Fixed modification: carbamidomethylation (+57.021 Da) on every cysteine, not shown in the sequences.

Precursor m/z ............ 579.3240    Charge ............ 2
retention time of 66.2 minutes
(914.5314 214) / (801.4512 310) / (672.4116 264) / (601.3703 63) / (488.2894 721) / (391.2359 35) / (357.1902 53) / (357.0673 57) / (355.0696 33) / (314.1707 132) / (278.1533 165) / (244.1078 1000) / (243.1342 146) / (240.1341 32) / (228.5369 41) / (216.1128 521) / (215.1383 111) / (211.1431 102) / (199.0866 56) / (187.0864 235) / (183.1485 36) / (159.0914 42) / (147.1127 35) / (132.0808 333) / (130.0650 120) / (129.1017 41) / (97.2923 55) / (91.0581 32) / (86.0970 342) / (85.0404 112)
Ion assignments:
86.0970: Imm-L/I
129.1017: y1-H2O
147.1127: y1
159.0914: Imm-W
183.1485: internal LP-CO
211.1431: internal LP
215.1383: internal LE-CO
216.1128: a2
243.1342: internal LE
244.1078: b2
278.1533: y2
314.1707: internal LEA
357.1902: b3
391.2359: y3
488.2894: y4
601.3703: y5
672.4116: y6
801.4512: y7
914.5314: y8
First choice: GWLEALPLMK
Conf.: 0.99
Runners-up: -
Modified residues: none
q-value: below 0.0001
Organism: Caulobacter vibrioides
Measured neutral mass: 1156.633 Da
Residues the ladder does not order: G1-W2

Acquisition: The sample was sourced from Caulobacter vibrioides. Recorded for this sample: strain: NA1000 derivative; material: cells; extract: anti-FLAG co-immunoprecipitation after formaldehyde crosslinking. Digestion protease: trypsin. The peptide ions were fragmented by HCD; the mass spectrometer was Q Exactive Plus.